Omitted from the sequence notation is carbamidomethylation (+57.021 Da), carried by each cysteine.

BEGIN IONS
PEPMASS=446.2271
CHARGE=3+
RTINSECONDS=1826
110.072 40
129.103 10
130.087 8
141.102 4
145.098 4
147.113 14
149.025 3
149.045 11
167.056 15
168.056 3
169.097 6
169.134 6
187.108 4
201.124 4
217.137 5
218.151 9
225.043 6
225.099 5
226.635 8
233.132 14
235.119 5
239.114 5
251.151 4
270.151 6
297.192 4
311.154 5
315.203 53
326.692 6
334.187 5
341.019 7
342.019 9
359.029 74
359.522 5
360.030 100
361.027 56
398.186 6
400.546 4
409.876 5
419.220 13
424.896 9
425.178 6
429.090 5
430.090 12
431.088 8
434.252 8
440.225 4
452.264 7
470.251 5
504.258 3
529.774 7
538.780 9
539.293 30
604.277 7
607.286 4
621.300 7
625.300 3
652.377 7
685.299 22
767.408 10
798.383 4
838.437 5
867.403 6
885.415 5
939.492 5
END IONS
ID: M[Oxidation]LHTADISHPAK
Estimated confidence: secure
Lower-ranked matches: n/a
Mods: oxidation on M1
Explained intensity: 46%
Cleavages seen: 10 of 11
From protein: Dual specificity calcium/calmodulin-dependent 3',5'-cyclic nucleotide phosphodiesterase 1C (PDE1C, Q14123)
Location: 371-382
Neutral mass: 1335.659 Da
Residues whose order the peaks leave open: M1-L2
Annotated peaks:
Imm-H: 110.07
y1-H2O: 129.10
y1-NH3: 130.09
y1: 147.11
y2-NH3: 201.12
y2: 218.15
y4²⁺: 226.64
a2: 233.13
y5²⁺: 270.15
y3-H2O: 297.19
y3: 315.20
y6²⁺: 326.69
b3-CH4SO: 334.19
y10³⁺: 359.52
b3: 398.19
precursor-CH4SO³⁺: 424.90
int HTAD: 425.18
y4-H2O: 434.25
precursor-H2O³⁺: 440.23
y4: 452.26
y9²⁺: 470.25
y10-H2O²⁺: 529.77
y10²⁺: 538.78
y5: 539.29
b6-CH4SO: 621.30
y6: 652.38
b6: 685.30
y7: 767.41
b7: 798.38
y8: 838.44
b8-H2O: 867.40
b8: 885.42
y9: 939.49

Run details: Organism: Homo sapiens. The method of fragmentation was HCD.